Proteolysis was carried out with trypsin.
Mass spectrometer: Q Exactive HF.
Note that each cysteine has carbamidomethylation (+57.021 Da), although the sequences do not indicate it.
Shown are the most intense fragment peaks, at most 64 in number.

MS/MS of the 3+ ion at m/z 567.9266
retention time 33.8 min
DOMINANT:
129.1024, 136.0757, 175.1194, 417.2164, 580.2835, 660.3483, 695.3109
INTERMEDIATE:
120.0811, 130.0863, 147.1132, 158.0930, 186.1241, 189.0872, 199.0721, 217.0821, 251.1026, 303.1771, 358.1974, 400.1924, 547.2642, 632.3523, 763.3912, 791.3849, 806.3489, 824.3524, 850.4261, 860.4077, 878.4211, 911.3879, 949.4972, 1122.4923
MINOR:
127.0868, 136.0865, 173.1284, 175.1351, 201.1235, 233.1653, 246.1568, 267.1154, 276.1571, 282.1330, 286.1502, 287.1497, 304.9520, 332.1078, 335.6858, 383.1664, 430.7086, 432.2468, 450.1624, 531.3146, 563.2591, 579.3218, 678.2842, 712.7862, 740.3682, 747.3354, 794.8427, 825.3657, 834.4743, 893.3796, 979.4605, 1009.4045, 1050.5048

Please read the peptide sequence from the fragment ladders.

Neutral precursor mass: 1700.758 Da, from m/z 567.9266 at charge 3+.

Beginning at water plus a proton (19.018), read the y ions from the C-terminus:
y1 175.1194: +156.1016 = R
y2 246.1568: +71.0374 = A
y3 303.1771: +57.0203 = G
y4 417.2164: +114.0393 = N
y5 580.2835: +163.0671 = Y
y6 695.3109: +115.0274 = D
y7 824.3524: +129.0415 = E
y8 911.3879: +87.0355 = S
Last y ion to MH+: 790.38 = an open gap

b ladder from the N-terminus, baseline proton = 1.007:
b? 660.3483: +659.3410 = an open gap
b? 791.3849: +131.0366 = M
b? 878.4211: +87.0362 = S
b? 1122.4923: +244.0712 = a gap (could be D + E, or M(+15.99) + P, in either order)

Putting the steps together: [gap 659.3410]MSEDYNGAR. This is not a full sequence.

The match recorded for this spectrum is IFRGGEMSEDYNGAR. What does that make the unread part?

IFRGGE accounts for the 659.3410 gap (calc. 659.339).
The whole peptide comes to 1700.758 Da, against 1700.758 measured.

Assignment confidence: very high, 99%
Peak labels:
175.1194	y1+
246.1568	y2+
303.1771	y3+
417.2164	y4+
580.2835	y5+
695.3109	y6+
824.3524	y7+
911.3879	y8+
794.8427	y14++
660.3483	b6+
791.3849	b7+
878.4211	b8+
1122.4923	b10+
158.0930	y1-NH3+
286.1502	y3-NH3+
400.1924	y4-NH3+
563.2591	y5-NH3+
282.1330	y5-NH3++
678.2842	y6-NH3+
806.3489	y7-H2O+
893.3796	y8-H2O+
712.7862	y13-NH3++
860.4077	b8-H2O+
430.7086	b8-H2O++
233.1653	a2+
632.3523	a6+
763.3912	a7+
850.4261	a8+
189.0872	int SE-CO
199.0721	int SE-H2O
217.0821	int SE
332.1078	int SED
450.1624	int DYNG
120.0811	imm F
136.0757	imm Y